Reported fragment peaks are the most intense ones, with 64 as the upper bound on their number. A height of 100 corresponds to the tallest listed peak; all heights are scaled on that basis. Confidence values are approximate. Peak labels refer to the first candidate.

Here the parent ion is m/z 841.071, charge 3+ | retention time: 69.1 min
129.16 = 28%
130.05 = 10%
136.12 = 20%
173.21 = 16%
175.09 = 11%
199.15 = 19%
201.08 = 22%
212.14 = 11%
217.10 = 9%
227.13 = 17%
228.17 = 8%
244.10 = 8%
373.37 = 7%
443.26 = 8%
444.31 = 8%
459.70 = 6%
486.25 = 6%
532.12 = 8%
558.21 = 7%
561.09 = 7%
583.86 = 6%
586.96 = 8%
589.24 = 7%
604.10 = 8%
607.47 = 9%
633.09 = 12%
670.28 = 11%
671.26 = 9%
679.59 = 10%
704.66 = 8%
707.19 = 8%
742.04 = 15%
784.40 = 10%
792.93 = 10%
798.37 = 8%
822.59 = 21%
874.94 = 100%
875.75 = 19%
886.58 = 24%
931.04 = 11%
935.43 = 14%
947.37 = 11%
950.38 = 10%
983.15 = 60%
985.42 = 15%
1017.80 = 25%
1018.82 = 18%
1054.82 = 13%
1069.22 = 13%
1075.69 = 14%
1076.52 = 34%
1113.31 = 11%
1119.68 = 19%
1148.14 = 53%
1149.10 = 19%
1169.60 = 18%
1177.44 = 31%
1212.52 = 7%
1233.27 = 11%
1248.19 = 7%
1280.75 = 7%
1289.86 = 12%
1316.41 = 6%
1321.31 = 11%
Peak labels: 443.26 b8++; 486.25 b4; 532.12 y4; 589.24 y10++; 633.09 y11++; 670.28 b6; 784.40 b7; 983.15 y18++; 1177.44 y10
Best hit: LRSEALNTPSMGSPFDNTARDEL
Match confidence: very strong
Alternatives: n/a
Elemental formula: C105H169N31O39S; Theoretical neutral mass: 2520.1915 Da; Share of listed intensity explained: 16%; Backbone bonds with an ion: 8 of 22; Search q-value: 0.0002; Protein: Procollagen galactosyltransferase 1-B (colgalt1-b, Q5U483); Residues: 589-611; Species: Xenopus laevis; Neutral mass: 2520.191 Da

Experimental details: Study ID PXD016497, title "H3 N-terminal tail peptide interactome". The analysed material came from Xenopus laevis. Recorded for this sample: material: egg extract; extract: biotinylated H3.3 N-terminal tail peptide pull-down, streptavidin beads. The proteins had been digested by trypsin. Acquisition details: instrument Orbitrap Fusion, fragmentation HCD. The fragment scans are low resolution (about ±0.5 m/z).